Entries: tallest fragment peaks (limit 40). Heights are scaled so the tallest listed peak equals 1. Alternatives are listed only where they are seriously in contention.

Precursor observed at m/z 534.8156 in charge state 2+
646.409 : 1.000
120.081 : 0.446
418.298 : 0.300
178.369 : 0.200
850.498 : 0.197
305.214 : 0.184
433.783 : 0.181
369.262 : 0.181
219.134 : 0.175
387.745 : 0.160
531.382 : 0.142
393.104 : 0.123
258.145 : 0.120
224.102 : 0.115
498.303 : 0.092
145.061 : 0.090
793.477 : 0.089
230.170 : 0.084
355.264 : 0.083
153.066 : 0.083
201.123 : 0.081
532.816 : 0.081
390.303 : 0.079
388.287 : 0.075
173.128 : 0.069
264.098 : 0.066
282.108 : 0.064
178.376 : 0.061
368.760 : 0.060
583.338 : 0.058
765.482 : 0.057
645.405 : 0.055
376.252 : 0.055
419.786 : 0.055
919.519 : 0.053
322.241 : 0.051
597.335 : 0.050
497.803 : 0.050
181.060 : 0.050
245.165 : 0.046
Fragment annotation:
120.081	imm(F)
145.061	int(GS)
201.123	y2-H2O
219.134	y2
258.145	y3-H2O
305.214	intact tag
390.303	a1
418.298	b1
531.382	b2
646.409	b3
765.482	a4
793.477	b4
850.498	b5
919.519	b6-H2O
Interpretation: (+304.21)-LLDFGSL
P(correct): 95%
Calculated monoisotopic mass: 1067.6188 Da; Protein's organism: Mus musculus; Specificity: one end was not made by the enzyme

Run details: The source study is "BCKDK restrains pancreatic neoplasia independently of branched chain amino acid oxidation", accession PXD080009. Biological source: Mus musculus. Sample conditions: material: pancreas tissue; extract: phosphopeptide enrichment (Fe-NTA). Proteins were cut into peptides with trypsin. Instrument and fragmentation method: Orbitrap Fusion Lumos, HCD.